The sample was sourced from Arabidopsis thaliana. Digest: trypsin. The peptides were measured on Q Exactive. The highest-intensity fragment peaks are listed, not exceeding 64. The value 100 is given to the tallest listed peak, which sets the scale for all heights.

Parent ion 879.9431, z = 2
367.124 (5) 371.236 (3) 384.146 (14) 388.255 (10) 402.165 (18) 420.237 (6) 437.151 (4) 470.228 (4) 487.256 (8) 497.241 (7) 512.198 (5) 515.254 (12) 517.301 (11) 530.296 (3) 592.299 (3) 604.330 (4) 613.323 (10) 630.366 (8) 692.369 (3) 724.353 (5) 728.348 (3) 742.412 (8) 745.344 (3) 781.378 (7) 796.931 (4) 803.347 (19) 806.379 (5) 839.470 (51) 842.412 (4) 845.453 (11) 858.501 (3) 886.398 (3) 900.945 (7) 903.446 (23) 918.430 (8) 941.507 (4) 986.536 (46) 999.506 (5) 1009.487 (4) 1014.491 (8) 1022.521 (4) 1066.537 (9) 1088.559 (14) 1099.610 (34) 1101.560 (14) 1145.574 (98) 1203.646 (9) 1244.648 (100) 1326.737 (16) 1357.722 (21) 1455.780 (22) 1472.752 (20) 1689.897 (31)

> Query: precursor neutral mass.
1757.872 Da, calculated as (m/z − 1.00728) × 2.

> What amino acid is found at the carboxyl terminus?
K, that is, lysine.

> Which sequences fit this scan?
SAGADIVGS[Formyl]DDLIEQIK (probable, 85%)

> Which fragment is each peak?
371.236 → y(3)-17
384.146 → b(5)-18
388.255 → y(3)
402.165 → b(5)
487.256 → y(8)^2
497.241 → b(6)-18
515.254 → b(6)
517.301 → y(4)
858.501 → y(7)
1088.559 → y(9)
1145.574 → y(10)
1244.648 → y(11)
1357.722 → y(12)
1472.752 → y(13)

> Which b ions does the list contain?
b5 and b6.

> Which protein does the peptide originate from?
Large ribosomal subunit protein uL1c (RPL1, Q9LY66), residues 197 to 213; it is shared, with other genes numbering 3.

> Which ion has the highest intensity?
The peak at m/z 1244.648 is assigned to y(11), which represents the last 11 residues (VGSDDLIEQIK), charge 1+.